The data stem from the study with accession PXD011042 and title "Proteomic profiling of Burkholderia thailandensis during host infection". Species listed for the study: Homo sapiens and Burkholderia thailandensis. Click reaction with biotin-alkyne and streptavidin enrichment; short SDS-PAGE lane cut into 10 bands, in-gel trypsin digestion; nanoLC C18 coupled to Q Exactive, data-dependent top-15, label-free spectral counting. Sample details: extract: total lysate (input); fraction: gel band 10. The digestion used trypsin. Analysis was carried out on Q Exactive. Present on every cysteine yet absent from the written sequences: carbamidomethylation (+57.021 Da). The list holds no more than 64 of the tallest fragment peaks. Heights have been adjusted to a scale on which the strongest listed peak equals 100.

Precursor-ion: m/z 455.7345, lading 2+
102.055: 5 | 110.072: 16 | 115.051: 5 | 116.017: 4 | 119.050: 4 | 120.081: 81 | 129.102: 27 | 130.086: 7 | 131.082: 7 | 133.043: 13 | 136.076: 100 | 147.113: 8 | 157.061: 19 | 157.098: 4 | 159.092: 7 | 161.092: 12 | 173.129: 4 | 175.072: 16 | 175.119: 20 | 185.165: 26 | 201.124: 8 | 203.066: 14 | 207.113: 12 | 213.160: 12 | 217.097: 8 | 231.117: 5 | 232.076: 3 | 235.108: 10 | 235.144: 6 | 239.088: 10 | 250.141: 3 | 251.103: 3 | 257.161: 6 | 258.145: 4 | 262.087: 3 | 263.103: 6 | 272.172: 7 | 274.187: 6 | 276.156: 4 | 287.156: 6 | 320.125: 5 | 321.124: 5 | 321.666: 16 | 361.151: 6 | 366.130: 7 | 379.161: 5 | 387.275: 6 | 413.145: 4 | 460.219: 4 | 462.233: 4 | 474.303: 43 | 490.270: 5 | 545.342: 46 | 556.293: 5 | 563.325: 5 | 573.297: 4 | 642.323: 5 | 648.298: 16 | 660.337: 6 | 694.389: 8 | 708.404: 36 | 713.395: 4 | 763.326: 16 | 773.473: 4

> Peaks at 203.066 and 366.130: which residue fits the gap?
A gap of 163.064 fits tyrosine (Y), residue mass 163.063.

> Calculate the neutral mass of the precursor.
(m/z − 1.00728) × 2 = 909.454 Da.

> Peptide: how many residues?
The peptide is 8 residues long.

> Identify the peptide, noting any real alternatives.
1) SDYASIVR	almost certain

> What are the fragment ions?
136.08: imm Y | 175.07: a(2) | 175.12: y(1) | 203.07: b(2) | 257.16: y(2)-NH3 | 274.19: y(2) | 366.13: b(3) | 387.28: y(3) | 474.30: y(4) | 545.34: y(5) | 708.40: y(6)

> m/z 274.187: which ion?
The signal at m/z 274.187 is annotated y(2): the last 2 residues (VR), charge 1+.

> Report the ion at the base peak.
The peak at m/z 136.076 belongs to imm Y, i.e. the immonium ion of tyrosine.

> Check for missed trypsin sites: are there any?
No site was missed.